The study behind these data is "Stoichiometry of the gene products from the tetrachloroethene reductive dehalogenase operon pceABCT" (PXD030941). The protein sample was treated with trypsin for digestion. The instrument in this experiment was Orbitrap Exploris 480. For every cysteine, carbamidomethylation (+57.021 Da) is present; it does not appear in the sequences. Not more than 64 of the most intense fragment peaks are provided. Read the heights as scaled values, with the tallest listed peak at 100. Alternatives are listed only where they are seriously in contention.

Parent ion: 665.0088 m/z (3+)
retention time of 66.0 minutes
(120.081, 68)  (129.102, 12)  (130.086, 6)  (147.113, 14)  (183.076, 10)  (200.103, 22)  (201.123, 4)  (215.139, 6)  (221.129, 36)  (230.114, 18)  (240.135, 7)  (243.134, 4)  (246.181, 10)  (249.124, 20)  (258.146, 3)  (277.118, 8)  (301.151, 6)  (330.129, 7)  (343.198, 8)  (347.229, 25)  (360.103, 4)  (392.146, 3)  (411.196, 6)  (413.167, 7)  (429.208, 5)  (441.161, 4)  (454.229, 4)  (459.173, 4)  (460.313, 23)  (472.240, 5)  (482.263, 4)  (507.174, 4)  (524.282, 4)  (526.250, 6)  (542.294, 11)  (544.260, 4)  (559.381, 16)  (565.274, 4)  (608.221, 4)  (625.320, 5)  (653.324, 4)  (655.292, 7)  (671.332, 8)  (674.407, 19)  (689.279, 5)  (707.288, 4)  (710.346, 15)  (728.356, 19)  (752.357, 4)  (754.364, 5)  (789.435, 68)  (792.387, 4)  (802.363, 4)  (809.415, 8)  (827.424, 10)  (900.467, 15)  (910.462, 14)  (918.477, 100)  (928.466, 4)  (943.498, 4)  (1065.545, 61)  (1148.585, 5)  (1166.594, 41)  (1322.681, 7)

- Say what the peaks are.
  147.11: y1; 246.18: y2; 347.23: y3; 460.31: y4; 559.38: y5; 674.41: y6; 789.44: y7; 918.48: y8; 1065.55: y9; 1166.59: y10; 1322.68: y12; 200.10: b2; 301.15: b3; 429.21: b4; 542.29: b5; 671.33: b6; 728.36: b7; 827.42: b8; 928.47: b9; 129.10: y1-H2O; 130.09: y1-NH3; 900.47: y8-H2O; 1148.59: y10-H2O; 183.08: b2-NH3; 411.20: b4-H2O; 524.28: b5-H2O; 653.32: b6-H2O; 710.35: b7-H2O; 809.42: b8-H2O; 910.46: b9-H2O; 201.12: internal-VT; 215.14: internal-LT; 221.13: internal-TF-CO; 230.11: internal-QT; 240.14: internal-GVT-H2O; 243.13: internal-LE; 249.12: internal-TF; 258.15: internal-GVT; 277.12: internal-FE; 330.13: internal-DDV; 343.20: internal-TQL; 360.10: internal-EDD; 392.15: internal-FED; 459.17: internal-EDDV; 472.24: internal-TQLE; 507.17: internal-FEDD; 120.08: Imm-F

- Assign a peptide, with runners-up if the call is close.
  AQTQLEGVTFEDDVLTVK
Conf.: 99%

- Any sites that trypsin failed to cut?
  No missed sites.